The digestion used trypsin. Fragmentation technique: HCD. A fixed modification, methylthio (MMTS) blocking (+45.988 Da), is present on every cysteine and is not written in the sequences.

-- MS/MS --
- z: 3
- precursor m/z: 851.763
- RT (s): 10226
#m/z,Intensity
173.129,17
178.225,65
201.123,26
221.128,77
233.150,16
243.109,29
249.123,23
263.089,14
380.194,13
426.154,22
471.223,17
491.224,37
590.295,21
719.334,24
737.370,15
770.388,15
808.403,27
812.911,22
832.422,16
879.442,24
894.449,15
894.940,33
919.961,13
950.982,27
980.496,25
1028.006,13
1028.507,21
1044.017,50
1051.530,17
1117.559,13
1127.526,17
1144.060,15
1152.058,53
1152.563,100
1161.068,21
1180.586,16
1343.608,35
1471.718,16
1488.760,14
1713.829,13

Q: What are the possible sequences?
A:
1) TFNQVEIKPEMIGHYLGEFSIT	0.99

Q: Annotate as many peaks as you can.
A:
173.13,internal SI-CO
201.12,internal SI
221.13,a(2)+
233.15,y(2)+
243.11,internal NQ
249.12,b(2)+
471.22,internal NQVE
491.22,b(4)+
590.30,b(5)+
719.33,b(6)+
812.91,b(14)++
832.42,b(7)+
894.45,b(15)++
950.98,b(16)++
1044.02,b(18)++
1117.56,b(19)++
1144.06,y(20)-H2O++
1152.06,b(20)-H2O++
1152.56,b(20)-NH3++
1161.07,b(20)++

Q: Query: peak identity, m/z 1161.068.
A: The annotation at m/z 1161.068 is b(20)++, which stands for the first 20 residues (TFNQVEIKPEMIGHYLGEFS), charge 2+.

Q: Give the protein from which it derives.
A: Small ribosomal subunit protein uS19 (Rps15, P62843), residues 101 to 122.